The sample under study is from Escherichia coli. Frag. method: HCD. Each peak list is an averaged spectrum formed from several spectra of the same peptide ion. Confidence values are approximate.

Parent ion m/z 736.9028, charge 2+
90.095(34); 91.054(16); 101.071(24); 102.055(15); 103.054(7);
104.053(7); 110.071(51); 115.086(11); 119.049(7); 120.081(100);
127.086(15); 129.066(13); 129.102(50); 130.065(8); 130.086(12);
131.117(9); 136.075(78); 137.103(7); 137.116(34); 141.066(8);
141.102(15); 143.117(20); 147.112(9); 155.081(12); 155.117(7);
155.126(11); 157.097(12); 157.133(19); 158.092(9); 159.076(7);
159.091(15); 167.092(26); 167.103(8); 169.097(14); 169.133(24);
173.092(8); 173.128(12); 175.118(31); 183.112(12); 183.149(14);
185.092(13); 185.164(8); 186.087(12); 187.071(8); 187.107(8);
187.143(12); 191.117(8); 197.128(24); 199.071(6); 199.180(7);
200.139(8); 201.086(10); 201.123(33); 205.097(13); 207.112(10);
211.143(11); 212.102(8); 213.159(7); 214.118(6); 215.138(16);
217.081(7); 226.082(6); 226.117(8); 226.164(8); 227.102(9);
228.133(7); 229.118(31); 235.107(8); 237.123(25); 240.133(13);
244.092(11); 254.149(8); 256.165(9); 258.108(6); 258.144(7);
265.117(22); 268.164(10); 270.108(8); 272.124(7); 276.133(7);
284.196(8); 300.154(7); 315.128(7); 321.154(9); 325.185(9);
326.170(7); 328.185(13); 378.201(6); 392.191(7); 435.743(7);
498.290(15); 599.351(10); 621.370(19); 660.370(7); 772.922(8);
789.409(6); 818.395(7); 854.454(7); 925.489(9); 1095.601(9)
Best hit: TYLAVAAAVDALER[+10.0083] - good
Mods: a heavy SILAC label on R14; Formula: C59[13C]6H107N13[15N]4O21; Matched intensity: 13%
Peak assignments: {"imm E": 102.06, "imm Y": 136.08, "a(2)": 237.12, "b(2)": 265.12, "b(3)": 378.20, "y(4)": 498.29, "y(8)": 854.45, "y(9)": 925.49, "y(11)": 1095.60}